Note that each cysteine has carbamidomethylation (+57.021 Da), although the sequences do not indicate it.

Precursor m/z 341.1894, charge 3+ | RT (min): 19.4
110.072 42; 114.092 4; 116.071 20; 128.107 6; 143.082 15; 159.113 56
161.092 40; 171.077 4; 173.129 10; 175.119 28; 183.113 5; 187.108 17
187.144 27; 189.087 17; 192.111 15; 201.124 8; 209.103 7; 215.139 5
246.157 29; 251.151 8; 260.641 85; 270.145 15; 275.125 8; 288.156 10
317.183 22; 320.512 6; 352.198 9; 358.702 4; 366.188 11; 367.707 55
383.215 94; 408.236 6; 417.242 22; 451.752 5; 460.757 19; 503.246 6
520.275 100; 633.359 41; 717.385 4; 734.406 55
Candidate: TSVTLHHAR
Match probability: 99%
Mods: none | Molecular formula: C43H72N16O13 | Precursor mass error: -0.1 ppm | Explained intensity: 95% | Backbone bonds with an ion: 8 of 8
Annotated peaks: 520.275 (y4), 383.215 (y3), 260.641 (y4++), 159.113 (internal-SV-CO), 367.707 (y6++), 734.406 (y6), 110.072 (imm H), 633.359 (y5), 161.092 (a2), 246.157 (y2), 175.119 (y1), 187.144 (internal-TL-CO), 317.183 (y5++), 417.242 (y7++), 460.757 (y8++), 187.108 (internal-SV), 189.087 (b2), 270.145 (b3-H2O), 192.111 (y3++), 366.188 (y3-NH3), 288.156 (b3), 173.129 (internal-VT-CO), 352.198 (internal-TLH), 275.125 (internal-HH), 251.151 (internal-LH), 201.124 (internal-VT), 209.103 (internal-HA), 503.246 (y4-NH3), 408.236 (y7-H2O++), 451.752 (y8-H2O++), 183.113 (internal-VT-H2O), 215.139 (internal-TL), 171.077 (b2-H2O), 717.385 (y6-NH3), 358.702 (y6-H2O++)

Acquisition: Sample species: Homo sapiens. The spectra were recorded with HCD fragmentation.